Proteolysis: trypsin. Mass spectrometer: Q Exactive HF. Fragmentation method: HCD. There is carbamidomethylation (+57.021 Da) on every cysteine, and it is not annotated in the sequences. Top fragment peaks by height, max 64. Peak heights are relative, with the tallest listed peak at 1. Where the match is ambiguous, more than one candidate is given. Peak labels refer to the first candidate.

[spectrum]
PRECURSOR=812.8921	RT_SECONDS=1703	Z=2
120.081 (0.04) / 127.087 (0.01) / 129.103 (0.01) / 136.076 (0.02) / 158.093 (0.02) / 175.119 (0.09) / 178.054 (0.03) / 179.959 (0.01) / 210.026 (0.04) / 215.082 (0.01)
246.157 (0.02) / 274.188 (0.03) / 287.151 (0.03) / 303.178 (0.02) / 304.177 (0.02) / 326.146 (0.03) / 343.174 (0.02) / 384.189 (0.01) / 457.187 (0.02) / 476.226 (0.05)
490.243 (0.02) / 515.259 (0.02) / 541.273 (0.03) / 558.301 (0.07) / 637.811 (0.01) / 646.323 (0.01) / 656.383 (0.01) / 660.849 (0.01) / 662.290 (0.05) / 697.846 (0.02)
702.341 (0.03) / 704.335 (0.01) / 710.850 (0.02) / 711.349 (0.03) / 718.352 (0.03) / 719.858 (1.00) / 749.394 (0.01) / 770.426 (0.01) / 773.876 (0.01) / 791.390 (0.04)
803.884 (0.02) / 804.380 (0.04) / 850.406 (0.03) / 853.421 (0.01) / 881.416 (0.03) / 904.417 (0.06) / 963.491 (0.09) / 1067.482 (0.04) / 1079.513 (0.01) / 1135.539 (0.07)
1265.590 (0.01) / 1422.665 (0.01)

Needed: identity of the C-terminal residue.
That is arginine (R).

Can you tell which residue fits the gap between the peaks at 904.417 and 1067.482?
The two peaks differ by 163.065; this matches tyrosine (Y), residue mass 163.063.

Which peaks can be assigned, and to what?
175.119 [y1 +R], 246.157 [y2 +A], 558.301 [y5 +PTN], 850.406 [y7 +EY], 963.491 [y8 +L], 1135.539 [y10 +GD], 646.323 [y11++ +R], 719.858 [y12++ +F], 490.243 [b4], 662.290 [b6 +GD], 904.417 [b8 +LE], 1067.482 [b9 +Y], 1265.590 [b11 +PT], 158.093 [y1-NH3], 343.174 [y3-NH3], 541.273 [y5-NH3], 704.335 [y6-NH3], 637.811 [y11-NH3++], 710.850 [y12-H2O++], 711.349 [y12-NH3++], 803.884 [p-H2O++], 804.380 [p-NH3++], 304.177 [int(FR)], 384.189 [int(PTNA)], 476.226 [int(DFRG)], 120.081 [Imm-F], 136.076 [Imm-Y]

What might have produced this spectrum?
* ADFRGDLEYPTNAR: 0.99

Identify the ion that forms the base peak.
For m/z 719.858, the assignment is y12++: the last 12 residues (FRGDLEYPTNAR), charge 2+.

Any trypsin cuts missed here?
1 found, after R4.

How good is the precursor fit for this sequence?
The calculated m/z is 812.8893, so the error is +3.4 ppm.

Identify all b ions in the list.
b4, b6, b8, b9 and b11.